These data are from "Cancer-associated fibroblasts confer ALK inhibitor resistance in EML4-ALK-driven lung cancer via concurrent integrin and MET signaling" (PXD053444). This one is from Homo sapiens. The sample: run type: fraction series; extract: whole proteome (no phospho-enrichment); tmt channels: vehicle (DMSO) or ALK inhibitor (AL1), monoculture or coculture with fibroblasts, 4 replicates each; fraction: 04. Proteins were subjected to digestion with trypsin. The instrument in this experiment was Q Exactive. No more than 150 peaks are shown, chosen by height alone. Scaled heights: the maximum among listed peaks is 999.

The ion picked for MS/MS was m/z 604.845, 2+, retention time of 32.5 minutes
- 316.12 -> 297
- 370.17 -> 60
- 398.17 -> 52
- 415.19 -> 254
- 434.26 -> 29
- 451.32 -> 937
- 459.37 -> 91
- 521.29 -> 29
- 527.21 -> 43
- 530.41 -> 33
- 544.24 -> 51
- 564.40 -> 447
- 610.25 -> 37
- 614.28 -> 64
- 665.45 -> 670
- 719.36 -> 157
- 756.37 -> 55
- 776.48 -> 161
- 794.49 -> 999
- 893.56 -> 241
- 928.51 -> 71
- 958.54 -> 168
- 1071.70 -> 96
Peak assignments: y4 = 794.49 | y1 = 451.32 | y3 = 665.45 | y2 = 564.40 | b3 = 316.12 | b4 = 415.19 | y5 = 893.56 | y4-H2O = 776.48 | b4-NH3 = 398.17 | b5 = 544.24 | b5-NH3 = 527.21
Hits:
1. NSNVETLK(tmtpro) 99%
Modifications: a TMTpro tag on K8 | Calculated mass: 1207.6733 Da | Intensity explained: 82% | Backbone bonds with an ion: 5 of 7 | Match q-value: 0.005 | Protein match: DNA repair protein RAD50 (RAD50, Q92878) | Organism: Homo sapiens | Precursor neutral mass: 1207.675 Da